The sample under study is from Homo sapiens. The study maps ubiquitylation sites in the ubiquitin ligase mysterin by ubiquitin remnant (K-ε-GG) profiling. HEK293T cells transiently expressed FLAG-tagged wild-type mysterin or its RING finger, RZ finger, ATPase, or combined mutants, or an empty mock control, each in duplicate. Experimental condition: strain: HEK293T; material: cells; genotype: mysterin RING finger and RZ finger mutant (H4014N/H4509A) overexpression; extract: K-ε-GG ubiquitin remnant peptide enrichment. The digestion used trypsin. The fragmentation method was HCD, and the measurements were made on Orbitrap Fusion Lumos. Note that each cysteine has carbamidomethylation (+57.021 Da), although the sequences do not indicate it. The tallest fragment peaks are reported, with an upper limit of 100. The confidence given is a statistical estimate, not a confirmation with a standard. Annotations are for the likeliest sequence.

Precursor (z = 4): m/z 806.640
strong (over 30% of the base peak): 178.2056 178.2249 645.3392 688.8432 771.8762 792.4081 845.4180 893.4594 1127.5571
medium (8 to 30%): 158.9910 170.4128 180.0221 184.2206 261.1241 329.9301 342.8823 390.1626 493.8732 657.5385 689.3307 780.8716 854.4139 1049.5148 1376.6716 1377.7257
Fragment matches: int PY = 261.1241, y5 = 645.3392, b11++ = 688.8432, b13-H2O++ = 771.8762, b13++ = 780.8716, y6 = 792.4081, b14-H2O++ = 845.4180, b14++ = 854.4139, y7 = 893.4594, y9 = 1127.5571, b11 = 1376.6716
Peptide matches:
1. LNVFHWHLVDDPSFPYESFTFPELMR (highly likely)
Elemental formula: C154H211N35O40S | Calculated monoisotopic mass: 3222.5273 Da | Share of listed intensity explained: 52% | Bond coverage: 7 of 25 | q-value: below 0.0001 | Taxon: Homo sapiens | Order taken from the database: L1-D11, P12-S13, P15-E17, S18-F19, P22-R26